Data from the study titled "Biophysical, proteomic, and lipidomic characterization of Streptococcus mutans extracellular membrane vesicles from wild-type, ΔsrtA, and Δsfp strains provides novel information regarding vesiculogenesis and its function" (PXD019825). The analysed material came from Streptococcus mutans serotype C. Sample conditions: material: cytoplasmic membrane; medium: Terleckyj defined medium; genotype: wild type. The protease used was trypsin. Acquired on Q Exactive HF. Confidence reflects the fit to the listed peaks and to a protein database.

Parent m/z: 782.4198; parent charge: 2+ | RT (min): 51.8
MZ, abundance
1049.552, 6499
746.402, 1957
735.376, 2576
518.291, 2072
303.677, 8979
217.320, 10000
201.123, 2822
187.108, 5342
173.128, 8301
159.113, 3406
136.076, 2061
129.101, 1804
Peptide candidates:
1. SVLSQGFVLDGKGEK - 90%
Modifications: none | Calculated mass: 1562.8304 Da | Mass error: -3.4 ppm | Bonds covered: 4 of 14 | Measured neutral mass: 1562.825 Da | Stretches of unproven order: S1-V2, L3-Q5, G6-V8, L9-D10, G11-K15
Peak identities: y1-H2O (129.101), a2 (159.113), b2 (187.108), y5 (518.291), y7 (746.402), y10 (1049.552)